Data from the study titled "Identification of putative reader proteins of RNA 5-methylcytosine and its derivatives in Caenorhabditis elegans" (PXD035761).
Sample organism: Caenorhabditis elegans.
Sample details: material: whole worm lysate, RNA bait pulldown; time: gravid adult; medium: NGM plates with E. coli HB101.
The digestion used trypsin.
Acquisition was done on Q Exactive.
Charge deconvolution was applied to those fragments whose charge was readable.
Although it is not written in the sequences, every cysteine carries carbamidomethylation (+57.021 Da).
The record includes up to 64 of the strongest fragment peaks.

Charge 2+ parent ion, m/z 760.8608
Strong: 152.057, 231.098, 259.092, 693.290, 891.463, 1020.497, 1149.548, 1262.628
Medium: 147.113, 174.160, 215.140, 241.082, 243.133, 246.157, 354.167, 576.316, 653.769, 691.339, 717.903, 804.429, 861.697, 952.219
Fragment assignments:
| m/z | ion |
|---|---|
| 147.113 | y1 |
| 576.316 | y5 |
| 691.339 | y6 |
| 804.429 | y7 |
| 891.463 | y8 |
| 1020.497 | y9 |
| 1149.548 | y10 |
| 1262.628 | y11 |
| 259.092 | b2 |
| 241.082 | b2-H2O |
| 354.167 | b3-H2O |
| 231.098 | a2 |
| 215.140 | internal EI-CO |
| 243.133 | internal EI |
Peptide matches:
1. EEIEESLDCGLVK (high)
Formula: C63H105N15O26S; Explained intensity: 69%; Cleavages seen: 8 of 12; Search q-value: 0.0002; From protein: Calpain-5 (tra-3, Q22036); Protein positions: 238-250; Measured neutral mass: 1519.707 Da; Stretches of unproven order: C9-V12